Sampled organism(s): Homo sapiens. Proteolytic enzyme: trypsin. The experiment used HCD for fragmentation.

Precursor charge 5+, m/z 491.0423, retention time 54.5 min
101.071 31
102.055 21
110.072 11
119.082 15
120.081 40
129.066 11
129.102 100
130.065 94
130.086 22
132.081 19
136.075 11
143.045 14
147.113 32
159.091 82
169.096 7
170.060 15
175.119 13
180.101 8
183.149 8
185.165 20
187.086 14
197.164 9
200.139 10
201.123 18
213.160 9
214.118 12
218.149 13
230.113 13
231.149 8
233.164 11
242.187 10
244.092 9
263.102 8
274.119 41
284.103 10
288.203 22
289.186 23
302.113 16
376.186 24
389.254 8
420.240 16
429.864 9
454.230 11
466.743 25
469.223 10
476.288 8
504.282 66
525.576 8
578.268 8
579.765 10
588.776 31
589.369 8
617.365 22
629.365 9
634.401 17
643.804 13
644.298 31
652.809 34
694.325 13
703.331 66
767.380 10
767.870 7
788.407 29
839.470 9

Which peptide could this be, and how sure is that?
KIFDLQDWTQEDERDKDAAK (prob. 0.99)

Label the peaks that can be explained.
Q immonium 101.071
E immonium 102.055
F immonium 120.081
y1-H2O 129.102
y1-NH3 130.086
y1 147.113
W immonium 159.091
y2-H2O 200.139
y2-NH3 201.123
y2 218.149
internal TQ 230.113
b2 242.187
internal QD 244.092
internal FD 263.102
internal DW-CO 274.119
y3 289.186
internal DW 302.113
internal IFD 376.186
b3 389.254
y8++ 466.743
y12+++ 469.223
a4 476.288
b4 504.282
y10-H2O++ 579.765
y10++ 588.776
a5 589.369
b5 617.365
y11-H2O++ 643.804
y11-NH3++ 644.298
y11++ 652.809
b11-NH3++ 694.325
y12++ 703.331